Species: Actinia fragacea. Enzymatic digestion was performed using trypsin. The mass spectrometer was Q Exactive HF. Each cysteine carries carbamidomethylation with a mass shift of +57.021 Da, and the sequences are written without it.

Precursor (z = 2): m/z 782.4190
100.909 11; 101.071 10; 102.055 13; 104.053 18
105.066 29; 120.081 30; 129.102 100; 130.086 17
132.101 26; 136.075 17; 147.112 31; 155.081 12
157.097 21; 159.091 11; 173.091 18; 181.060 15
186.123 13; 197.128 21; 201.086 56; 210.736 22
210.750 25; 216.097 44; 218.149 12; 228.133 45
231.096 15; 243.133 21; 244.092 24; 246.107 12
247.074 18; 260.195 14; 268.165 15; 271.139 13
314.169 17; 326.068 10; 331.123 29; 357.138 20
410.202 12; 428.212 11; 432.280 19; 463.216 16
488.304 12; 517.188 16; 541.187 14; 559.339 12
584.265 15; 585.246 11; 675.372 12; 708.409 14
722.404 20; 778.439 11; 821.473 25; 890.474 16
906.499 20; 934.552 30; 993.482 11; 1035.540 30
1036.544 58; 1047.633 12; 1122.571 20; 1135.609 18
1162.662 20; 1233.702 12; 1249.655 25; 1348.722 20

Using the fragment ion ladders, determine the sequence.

Precursor (2+) at m/z 782.4190: neutral mass 1562.823 Da.

The y series is read from the C-terminus and starts from water plus a proton (19.018):
y1 147.112: +128.094 = K
y2 260.195: +113.083 = L/I
y4 488.304: +228.109 = a gap consistent with D + L/I, or E + V, or M + P
y5 559.339: +71.035 = A
y6 722.404: +163.065 = Y
y7 821.473: +99.069 = V
y8 934.552: +113.079 = L/I
y9 1047.633: +113.081 = L/I
y10 1162.662: +115.029 = D
y11 1233.702: +71.040 = A
y12 1348.722: +115.020 = D
The last y ion falls 215.11 short of MH+, which corresponds to a gap consistent with K + S, or N + T, or Q + S

b series read N-terminus first; origin at a proton (1.007):
b2 216.097: +215.090 = a gap consistent with N + T, or Q + S
b3 331.123: +115.026 = D
b 517.188: +186.065 = a gap consistent with W, or A + D, or E + G

From these steps alone: <gap 215.090>DADLLVYA<gap 228.109>LK. Read L as L or I.

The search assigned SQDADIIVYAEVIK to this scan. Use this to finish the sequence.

215.090 = SQ (calculated 215.091)
228.109 = EV (calculated 228.111)
Its calculated mass is 1562.819 Da, and the precursor gives 1562.823.

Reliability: 99%
Fragment matches: immonium Q (101.071), immonium E (102.055), y1-H2O (129.102), y1-NH3 (130.086), immonium Y (136.075), y1 (147.112), b2 (216.097), y2 (260.195), b3 (331.123), internal VYAE (463.216), y4 (488.304), b5 (517.188), y5 (559.339), y6 (722.404), y7 (821.473), y8 (934.552), y9 (1047.633), y10 (1162.662), y11 (1233.702), y12 (1348.722)